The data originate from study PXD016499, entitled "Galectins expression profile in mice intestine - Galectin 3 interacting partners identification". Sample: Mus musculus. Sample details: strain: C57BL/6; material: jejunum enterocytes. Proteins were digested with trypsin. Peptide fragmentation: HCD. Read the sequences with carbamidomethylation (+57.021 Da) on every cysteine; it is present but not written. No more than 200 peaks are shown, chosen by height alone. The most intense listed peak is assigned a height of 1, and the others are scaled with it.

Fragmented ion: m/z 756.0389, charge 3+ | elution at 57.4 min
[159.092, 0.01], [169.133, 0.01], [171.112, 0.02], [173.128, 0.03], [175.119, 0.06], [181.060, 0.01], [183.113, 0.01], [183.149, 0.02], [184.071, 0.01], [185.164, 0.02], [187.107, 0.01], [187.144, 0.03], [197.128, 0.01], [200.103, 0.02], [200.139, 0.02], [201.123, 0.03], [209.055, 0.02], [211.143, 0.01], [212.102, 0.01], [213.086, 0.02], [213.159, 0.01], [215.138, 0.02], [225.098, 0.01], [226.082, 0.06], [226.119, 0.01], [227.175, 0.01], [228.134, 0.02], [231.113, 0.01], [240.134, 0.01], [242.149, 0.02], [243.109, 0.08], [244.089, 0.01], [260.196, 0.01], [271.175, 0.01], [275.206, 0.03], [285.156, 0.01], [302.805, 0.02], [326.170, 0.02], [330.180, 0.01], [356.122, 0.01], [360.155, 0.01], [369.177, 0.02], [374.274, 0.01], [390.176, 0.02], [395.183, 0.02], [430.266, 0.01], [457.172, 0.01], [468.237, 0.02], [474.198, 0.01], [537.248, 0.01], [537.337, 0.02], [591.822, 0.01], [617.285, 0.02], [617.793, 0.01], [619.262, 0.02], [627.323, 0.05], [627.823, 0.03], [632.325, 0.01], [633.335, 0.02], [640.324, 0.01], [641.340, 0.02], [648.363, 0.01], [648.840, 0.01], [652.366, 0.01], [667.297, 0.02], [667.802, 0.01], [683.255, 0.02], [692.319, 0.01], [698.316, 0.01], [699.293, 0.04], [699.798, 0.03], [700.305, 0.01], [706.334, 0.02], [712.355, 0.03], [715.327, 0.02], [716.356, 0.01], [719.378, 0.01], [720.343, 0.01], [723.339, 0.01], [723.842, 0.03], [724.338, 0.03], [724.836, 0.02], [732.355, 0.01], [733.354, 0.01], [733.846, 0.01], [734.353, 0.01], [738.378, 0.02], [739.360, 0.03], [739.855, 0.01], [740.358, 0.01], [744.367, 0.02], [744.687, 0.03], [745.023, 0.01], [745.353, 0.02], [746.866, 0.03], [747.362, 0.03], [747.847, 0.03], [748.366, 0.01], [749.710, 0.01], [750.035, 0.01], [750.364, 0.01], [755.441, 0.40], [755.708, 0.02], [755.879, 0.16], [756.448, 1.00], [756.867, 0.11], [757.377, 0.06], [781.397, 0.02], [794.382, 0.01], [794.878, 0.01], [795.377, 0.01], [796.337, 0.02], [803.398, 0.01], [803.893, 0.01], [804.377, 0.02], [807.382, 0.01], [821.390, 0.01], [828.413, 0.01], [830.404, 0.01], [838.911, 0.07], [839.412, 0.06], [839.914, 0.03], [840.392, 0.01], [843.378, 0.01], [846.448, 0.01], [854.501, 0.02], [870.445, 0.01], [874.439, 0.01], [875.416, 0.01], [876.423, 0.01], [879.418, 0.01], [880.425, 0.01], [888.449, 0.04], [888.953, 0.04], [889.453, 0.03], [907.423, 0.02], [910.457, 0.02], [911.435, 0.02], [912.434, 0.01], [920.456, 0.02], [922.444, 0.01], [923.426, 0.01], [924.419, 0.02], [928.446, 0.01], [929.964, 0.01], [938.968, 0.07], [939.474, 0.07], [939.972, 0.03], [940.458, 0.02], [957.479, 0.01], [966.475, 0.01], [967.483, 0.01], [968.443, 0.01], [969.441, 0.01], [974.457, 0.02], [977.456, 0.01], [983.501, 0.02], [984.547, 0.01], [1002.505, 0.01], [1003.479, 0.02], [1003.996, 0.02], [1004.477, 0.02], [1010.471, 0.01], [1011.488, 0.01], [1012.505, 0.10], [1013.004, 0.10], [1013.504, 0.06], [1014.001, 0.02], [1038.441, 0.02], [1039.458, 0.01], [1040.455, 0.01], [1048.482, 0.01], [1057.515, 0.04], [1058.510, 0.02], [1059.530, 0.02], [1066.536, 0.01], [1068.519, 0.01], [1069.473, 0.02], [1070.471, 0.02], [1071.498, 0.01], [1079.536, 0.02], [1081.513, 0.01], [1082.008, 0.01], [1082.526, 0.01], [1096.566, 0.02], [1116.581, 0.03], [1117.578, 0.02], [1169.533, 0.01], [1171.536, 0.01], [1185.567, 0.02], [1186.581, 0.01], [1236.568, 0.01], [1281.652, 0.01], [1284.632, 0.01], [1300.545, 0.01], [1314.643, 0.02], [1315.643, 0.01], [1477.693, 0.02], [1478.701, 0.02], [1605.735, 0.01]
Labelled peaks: y2 = 275.206, y3 = 374.274, y4 = 537.337, y5 = 652.366, y6 = 781.397, y7 = 910.457, y8 = 1057.515, y10 = 1314.643, y11 = 1477.693, y11++ = 739.360, y12++ = 803.398, y13++ = 838.911, y14++ = 888.449, y15++ = 938.968, y16++ = 1012.505, b2 = 243.109, b3 = 390.176, y12-H2O++ = 794.382, y13-NH3++ = 830.404, y15-H2O++ = 929.964, y16-H2O++ = 1003.479, y16-NH3++ = 1003.996, b2-H2O = 225.098, b2-NH3 = 226.082, b4-NH3 = 474.198, p-H2O+++ = 750.035, y11++ iso1 = 739.855, y11++ iso2 = 740.358, p-H2O+++ iso1 = 750.364, y12-H2O++ iso1 = 794.878, y12-H2O++ iso2 = 795.377, y12++ iso1 = 803.893, y13++ iso1 = 839.412, y13++ iso2 = 839.914, y14++ iso1 = 888.953, y14++ iso2 = 889.453, y15++ iso1 = 939.474, y15++ iso2 = 939.972, y16++ iso1 = 1013.004, y16++ iso2 = 1013.504, y16++ iso3 = 1014.001, y8 iso1 = 1058.510, y10 iso1 = 1315.643, y11 iso1 = 1478.701
Match: NQFTVAQYEKFEEDYVKK
Probability correct: 99%
Theoretical neutral mass: 2265.0954 Da | Share of listed intensity explained: 24% | Cleavages seen: 14 of 17 | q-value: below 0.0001 | Protein: Sulfotransferase 1 family member D1 (Sult1d1, Q3UZZ6) | Protein positions: 266-283